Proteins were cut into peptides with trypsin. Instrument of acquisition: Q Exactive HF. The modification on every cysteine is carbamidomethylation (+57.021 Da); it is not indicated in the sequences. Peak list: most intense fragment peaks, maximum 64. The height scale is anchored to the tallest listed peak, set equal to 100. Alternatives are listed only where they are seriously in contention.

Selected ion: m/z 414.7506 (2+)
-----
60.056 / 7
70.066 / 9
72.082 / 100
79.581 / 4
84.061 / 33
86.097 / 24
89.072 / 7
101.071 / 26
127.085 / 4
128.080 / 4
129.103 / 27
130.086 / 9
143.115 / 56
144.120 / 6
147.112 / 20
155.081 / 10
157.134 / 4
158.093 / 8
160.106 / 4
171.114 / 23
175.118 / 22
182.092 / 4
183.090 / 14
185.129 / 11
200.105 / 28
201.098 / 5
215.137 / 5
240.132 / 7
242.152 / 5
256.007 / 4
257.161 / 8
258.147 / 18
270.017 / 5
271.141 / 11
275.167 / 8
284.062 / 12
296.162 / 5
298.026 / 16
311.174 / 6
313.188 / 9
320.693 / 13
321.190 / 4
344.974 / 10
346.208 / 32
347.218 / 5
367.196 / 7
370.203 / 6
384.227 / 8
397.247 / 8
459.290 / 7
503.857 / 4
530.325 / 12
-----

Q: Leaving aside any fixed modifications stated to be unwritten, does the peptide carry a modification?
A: No modification to report.

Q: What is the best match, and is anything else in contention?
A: VAQAIAQK
How sure: 0.99

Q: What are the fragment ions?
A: imm V at 72.082, imm L/I at 86.097, imm Q at 101.071, y1-H2O at 129.103, y1-NH3 at 130.086, a2 at 143.115, y1 at 147.112, b2 at 171.114, y2-H2O at 257.161, y2-NH3 at 258.147, internal AQA at 271.141, y2 at 275.167, internal QAI at 313.188, y6-NH3 2+ at 321.190, y3 at 346.208, b4 at 370.203, y4 at 459.290, y5 at 530.325

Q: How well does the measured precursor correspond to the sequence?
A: From the calculated m/z, 414.7505, an error of +0.2 ppm follows.

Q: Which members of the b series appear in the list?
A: b2 and b4.

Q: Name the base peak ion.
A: Identity of m/z 72.082: imm V - the immonium ion of valine.

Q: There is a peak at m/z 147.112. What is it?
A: Peak at m/z 147.112, assigned y1: the last residue (K), charge 1+.